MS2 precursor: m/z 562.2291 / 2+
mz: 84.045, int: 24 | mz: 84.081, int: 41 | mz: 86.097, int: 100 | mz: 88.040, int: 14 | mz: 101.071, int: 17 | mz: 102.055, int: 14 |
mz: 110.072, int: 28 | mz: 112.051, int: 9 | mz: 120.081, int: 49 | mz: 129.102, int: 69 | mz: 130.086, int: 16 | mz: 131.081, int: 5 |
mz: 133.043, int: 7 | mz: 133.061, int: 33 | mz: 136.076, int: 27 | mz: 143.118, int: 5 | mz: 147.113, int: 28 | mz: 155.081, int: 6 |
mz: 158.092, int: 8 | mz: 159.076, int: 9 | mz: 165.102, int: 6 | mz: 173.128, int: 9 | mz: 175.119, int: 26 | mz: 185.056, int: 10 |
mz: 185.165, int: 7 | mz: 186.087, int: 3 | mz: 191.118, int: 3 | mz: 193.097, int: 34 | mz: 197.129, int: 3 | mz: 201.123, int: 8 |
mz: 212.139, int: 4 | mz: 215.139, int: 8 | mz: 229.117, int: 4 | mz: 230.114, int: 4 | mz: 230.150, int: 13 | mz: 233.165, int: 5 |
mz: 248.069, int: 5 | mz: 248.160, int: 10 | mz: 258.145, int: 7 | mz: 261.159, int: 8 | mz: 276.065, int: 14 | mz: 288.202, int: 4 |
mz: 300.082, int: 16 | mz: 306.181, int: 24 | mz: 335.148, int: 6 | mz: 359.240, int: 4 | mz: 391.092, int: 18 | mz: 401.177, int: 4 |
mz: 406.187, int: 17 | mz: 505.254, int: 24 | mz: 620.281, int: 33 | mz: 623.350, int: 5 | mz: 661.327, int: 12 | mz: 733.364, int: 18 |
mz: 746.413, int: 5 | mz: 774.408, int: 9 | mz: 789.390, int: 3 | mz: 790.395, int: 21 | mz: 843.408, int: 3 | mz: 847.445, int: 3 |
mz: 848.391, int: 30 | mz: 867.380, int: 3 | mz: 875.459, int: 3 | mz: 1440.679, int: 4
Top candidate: DC(+57.02)DLDVAC(+57.02)R
Assignment confidence: confident
Mods: carbamidomethylation on C2 and carbamidomethylation on C8
Monoisotopic mass: 1122.4434 Da
Explained intensity: 33%
Observed mass: 1122.444 Da
Stretches of unproven order: D1-C2
Annotation: 86.097 (imm L/I), 88.040 (a1), 133.043 (imm C(cam)), 158.092 (y1-NH3), 175.119 (y1), 248.069 (a2), 276.065 (b2), 335.148 (y2), 391.092 (b3), 406.187 (y3), 505.254 (y4), 620.281 (y5), 733.364 (y6), 848.391 (y7)

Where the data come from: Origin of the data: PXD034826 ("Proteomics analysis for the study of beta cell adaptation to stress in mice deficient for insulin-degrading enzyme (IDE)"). Sample organism: Mus musculus. Conditions of this sample: strain: NOD; material: pancreatic islets. Proteolysis: trypsin. Which instrument? timsTOF. The software merged each recognised isotope cluster into one peak at charge 1.